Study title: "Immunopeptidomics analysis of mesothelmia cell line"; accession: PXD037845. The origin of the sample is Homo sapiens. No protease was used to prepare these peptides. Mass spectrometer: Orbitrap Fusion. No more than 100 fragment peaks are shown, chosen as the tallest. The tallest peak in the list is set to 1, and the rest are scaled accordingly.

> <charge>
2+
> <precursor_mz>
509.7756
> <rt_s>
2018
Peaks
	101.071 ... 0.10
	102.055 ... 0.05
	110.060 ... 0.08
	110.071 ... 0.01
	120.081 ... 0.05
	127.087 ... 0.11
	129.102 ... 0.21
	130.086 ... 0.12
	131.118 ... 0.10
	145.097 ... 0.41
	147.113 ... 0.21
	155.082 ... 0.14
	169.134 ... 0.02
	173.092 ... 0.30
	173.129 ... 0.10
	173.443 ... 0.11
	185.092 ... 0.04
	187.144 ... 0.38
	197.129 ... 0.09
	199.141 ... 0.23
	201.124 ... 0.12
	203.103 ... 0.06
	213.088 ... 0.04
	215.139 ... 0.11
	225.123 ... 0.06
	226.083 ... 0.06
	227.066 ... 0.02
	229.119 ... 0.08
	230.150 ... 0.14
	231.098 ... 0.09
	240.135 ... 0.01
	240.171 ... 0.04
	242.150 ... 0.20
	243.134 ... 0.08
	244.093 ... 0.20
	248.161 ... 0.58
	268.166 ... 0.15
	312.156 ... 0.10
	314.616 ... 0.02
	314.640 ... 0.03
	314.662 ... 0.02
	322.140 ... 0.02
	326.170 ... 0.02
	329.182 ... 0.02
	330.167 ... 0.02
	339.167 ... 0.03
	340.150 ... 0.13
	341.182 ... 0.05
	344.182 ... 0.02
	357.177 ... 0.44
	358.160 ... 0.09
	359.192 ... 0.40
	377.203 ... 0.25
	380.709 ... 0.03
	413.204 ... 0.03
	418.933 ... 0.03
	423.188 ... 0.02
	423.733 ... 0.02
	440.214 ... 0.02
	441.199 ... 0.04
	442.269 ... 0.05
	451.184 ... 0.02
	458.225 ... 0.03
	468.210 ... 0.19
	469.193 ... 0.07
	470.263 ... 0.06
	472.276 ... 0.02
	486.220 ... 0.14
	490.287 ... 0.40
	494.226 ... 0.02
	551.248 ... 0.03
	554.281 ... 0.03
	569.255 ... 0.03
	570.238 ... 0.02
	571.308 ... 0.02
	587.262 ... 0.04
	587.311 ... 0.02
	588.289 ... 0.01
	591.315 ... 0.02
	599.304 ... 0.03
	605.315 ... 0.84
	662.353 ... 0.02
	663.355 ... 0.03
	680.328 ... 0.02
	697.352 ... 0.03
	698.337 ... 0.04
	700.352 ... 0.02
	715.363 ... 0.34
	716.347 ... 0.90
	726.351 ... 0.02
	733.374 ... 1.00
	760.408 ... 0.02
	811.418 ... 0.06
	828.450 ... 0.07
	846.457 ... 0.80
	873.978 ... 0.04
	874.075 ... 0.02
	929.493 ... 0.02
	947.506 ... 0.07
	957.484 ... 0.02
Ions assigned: 147.11 (y1 +K), 248.16 (y2 +T), 377.20 (y3 +E), 490.29 (y4 +I), 605.32 (y5 +D), 733.37 (y6 +Q), 846.46 (y7 +L), 423.73 (y7++), 947.51 (y8 +T), 173.09 (b2 +AT), 129.10 (y1-H2O), 130.09 (y1-NH3), 230.15 (y2-H2O), 359.19 (y3-H2O), 472.28 (y4-H2O), 588.29 (y5-NH3), 715.36 (y6-H2O), 716.35 (y6-NH3), 828.45 (y7-H2O), 929.49 (y8-H2O), 155.08 (b2-H2O), 268.17 (b3-H2O), 145.10 (a2), 187.14 (internal TL-CO), 197.13 (internal TL-H2O), 201.12 (internal DI-CO), 203.10 (internal ET-CO), 213.09 (internal ET-H2O), 215.14 (internal TL), 225.12 (internal IE-H2O), 229.12 (internal DI), 231.10 (internal ET), 242.15 (internal LQ), 243.13 (internal IE), 244.09 (internal QD), 326.17 (internal IET-H2O), 340.15 (internal DIE-H2O), 344.18 (internal IET), 357.18 (internal LQD), 358.16 (internal DIE), 458.23 (internal TLQD), 470.26 (internal LQDI), 486.22 (internal QDIE), 101.07 (Q immonium), 102.06 (E immonium)
Proposed sequence: ATLQDIETK
Confidence in the match: high
PTMs: none
Chemical formula: C43H75N11O17
Precursor mass error: +2.4 ppm
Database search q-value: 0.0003
Protein: Pleckstrin homology-like domain family B member 1 (PHLDB1, Q86UU1)
Residues the ladder does not order: none